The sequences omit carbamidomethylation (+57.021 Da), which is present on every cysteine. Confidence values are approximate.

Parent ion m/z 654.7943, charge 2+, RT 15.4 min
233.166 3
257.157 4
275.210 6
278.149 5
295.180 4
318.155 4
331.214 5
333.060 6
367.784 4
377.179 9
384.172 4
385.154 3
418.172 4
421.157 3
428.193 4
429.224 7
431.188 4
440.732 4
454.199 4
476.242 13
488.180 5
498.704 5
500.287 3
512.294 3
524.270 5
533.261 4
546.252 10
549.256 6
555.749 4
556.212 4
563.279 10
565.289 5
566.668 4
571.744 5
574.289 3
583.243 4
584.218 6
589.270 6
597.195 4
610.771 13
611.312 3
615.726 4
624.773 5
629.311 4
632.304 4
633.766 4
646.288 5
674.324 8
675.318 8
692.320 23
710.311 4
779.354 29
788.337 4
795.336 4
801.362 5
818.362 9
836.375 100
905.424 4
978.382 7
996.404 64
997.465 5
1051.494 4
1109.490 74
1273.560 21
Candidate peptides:
1. AQLCGSESVSDR - 99%
Mods: only the fixed ones | Formula: C50H85N17O22S | Calculated monoisotopic mass: 1307.5776 Da | Cleavages seen: 8 of 11 | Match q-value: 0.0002 | Measured neutral mass: 1307.574 Da
Fragment ions: b3-H2O = 295.18 | y3 = 377.18 | y4 = 476.24 | y9 2+ = 498.70 | y5-NH3 = 546.25 | y5 = 563.28 | y11-NH3 2+ = 610.77 | precursor-NH3 2+ = 646.29 | y6 = 692.32 | y7 = 779.35 | y8-H2O = 818.36 | y8 = 836.38 | y9 = 996.40 | y10 = 1109.49

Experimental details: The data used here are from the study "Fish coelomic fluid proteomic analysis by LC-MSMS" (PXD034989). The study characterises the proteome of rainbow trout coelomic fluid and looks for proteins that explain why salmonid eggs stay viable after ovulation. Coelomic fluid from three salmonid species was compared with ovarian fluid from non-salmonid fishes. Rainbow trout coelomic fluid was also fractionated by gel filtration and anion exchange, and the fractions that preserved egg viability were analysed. The enzyme used for digestion was trypsin. The instrument in this experiment was timsTOF Pro.